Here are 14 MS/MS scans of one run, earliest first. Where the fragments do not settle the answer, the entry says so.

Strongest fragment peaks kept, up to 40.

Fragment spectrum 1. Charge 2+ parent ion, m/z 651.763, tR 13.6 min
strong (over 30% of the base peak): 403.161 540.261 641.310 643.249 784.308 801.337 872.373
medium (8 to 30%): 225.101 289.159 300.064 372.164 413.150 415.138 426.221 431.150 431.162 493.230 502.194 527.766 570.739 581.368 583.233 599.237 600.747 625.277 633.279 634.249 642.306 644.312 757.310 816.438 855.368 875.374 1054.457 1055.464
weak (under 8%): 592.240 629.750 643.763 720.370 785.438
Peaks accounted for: -
Best match: unidentified
Observed mass: 1301.511 Da

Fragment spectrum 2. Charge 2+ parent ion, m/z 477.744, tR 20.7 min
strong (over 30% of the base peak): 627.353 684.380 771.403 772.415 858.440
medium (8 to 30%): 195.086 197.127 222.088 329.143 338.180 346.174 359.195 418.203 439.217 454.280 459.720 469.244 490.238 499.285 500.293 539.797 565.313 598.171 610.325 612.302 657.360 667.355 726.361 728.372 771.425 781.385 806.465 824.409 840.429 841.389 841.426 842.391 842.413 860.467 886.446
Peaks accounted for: -
Best match: no confident match
Observed mass: 953.473 Da

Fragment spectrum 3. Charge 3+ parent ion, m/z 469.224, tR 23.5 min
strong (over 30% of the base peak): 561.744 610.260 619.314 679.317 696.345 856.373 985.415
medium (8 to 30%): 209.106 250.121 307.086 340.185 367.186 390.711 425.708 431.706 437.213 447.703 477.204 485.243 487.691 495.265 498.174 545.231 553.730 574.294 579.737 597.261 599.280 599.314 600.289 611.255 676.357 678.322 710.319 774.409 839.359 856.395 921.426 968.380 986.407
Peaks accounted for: -
Best match: unidentified
Observed mass: 1404.650 Da

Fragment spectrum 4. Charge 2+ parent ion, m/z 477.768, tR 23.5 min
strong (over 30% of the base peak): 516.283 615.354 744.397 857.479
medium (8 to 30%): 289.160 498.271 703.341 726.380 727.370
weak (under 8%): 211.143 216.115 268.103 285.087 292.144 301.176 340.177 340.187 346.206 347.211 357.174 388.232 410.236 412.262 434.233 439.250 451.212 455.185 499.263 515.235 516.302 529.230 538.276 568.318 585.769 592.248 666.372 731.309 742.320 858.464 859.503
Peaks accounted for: -
Best match: unknown
Observed mass: 953.521 Da

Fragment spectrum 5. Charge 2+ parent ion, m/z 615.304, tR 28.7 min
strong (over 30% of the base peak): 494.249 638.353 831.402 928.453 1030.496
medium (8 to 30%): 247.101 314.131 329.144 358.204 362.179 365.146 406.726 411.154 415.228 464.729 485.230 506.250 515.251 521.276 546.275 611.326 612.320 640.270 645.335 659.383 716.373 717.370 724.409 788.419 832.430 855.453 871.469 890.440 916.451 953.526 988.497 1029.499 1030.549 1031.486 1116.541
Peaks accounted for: -
Best match: no peptide assigned
Observed mass: 1228.593 Da

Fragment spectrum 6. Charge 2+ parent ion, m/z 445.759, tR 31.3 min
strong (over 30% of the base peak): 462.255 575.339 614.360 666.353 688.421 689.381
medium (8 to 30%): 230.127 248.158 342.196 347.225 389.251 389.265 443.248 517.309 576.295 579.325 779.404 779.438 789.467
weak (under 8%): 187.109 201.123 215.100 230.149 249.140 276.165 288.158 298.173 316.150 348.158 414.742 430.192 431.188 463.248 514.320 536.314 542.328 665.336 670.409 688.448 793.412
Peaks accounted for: -
Best match: no reliable match
Observed mass: 889.503 Da

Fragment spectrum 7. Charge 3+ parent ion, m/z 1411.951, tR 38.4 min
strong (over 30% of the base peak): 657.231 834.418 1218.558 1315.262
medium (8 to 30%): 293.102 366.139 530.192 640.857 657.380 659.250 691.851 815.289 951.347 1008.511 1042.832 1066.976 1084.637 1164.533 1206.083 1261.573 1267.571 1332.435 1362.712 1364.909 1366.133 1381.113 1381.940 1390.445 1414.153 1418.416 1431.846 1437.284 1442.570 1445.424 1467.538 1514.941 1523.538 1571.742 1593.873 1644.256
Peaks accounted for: -
Best match: unassigned
Observed mass: 4232.831 Da

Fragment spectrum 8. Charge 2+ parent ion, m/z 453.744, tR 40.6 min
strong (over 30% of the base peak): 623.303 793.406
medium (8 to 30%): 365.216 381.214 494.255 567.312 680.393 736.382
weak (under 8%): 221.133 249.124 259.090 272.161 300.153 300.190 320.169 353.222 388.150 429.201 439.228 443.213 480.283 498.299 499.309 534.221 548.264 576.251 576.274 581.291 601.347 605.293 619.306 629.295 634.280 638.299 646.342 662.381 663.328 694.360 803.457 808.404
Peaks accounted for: 365.216 is y3 +FAK, 494.255 is y4 +E, 623.303 is y5 +E, 736.382 is y6 +I, 793.406 is y7 +G, 605.293 is y5-H2O, 259.090 is int(EE), 300.153 is int(GIE)
Best match: IGIEEFAK
Certainty: 0.95
Observed mass: 905.473 Da
Order taken from the database: F6-K8

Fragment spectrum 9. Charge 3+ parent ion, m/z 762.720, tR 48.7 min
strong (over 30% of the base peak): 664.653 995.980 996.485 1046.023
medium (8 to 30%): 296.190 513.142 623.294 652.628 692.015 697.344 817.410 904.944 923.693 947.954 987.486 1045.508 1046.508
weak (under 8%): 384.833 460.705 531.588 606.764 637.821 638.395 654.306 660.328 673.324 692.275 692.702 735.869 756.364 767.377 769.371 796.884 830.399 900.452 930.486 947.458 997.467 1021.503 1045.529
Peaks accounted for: -
Best match: no peptide assigned
Observed mass: 2285.138 Da

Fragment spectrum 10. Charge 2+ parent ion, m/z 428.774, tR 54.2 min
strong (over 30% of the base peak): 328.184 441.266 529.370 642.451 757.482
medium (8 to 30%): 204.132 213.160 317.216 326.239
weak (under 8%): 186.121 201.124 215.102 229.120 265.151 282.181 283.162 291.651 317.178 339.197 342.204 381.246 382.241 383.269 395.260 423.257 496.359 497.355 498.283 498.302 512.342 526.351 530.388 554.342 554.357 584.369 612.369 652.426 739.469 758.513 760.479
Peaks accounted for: -
Best match: unknown
Observed mass: 855.533 Da

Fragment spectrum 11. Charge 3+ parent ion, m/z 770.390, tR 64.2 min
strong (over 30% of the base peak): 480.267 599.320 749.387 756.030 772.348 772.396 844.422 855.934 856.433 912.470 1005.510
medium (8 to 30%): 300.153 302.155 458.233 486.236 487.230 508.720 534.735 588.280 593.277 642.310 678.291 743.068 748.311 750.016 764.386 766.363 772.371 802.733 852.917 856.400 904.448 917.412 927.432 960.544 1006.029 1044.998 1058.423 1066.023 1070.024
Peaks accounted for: -
Best match: no peptide assigned
Observed mass: 2308.148 Da

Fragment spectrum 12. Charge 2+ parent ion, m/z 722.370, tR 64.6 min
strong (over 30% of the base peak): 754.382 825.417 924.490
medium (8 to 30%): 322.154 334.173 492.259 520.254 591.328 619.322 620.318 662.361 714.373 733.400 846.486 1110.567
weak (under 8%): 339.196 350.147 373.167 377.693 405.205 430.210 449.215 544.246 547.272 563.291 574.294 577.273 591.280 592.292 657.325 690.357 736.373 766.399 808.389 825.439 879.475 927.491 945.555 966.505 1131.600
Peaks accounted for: -
Best match: no peptide assigned
Observed mass: 1442.725 Da

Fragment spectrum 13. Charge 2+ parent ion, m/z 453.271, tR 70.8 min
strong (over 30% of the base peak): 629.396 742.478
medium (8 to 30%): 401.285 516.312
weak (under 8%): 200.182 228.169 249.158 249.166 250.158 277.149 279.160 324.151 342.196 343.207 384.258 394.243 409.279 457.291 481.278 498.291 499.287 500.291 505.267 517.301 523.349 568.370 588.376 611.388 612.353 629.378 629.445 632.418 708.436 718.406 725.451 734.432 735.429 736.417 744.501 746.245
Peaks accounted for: 401.285 is y3 +LLR, 516.312 is y4 +D, 629.396 is y5 +L, 742.478 is y6 +I, 505.267 is b4, 384.258 is y3-NH3, 499.287 is y4-NH3, 611.388 is y5-H2O, 725.451 is y6-NH3, 249.158 is a2
Best match: YILDLLR
Certainty: 0.85
Observed mass: 904.527 Da
Order taken from the database: L5-R7

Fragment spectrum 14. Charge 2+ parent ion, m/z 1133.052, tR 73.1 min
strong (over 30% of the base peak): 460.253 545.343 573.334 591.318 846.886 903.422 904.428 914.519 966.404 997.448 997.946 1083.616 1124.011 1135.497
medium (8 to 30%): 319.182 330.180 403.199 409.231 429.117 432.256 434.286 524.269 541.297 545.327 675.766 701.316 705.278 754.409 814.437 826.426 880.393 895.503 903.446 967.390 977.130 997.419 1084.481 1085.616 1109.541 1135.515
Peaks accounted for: -
Best match: unassigned
Observed mass: 2264.089 Da

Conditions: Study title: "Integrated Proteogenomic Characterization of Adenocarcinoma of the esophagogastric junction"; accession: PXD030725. Taxonomy: Homo sapiens. Sample conditions: material: esophagogastric junction tissue. Enzyme used for proteolysis: trypsin. Recorded on autoflex.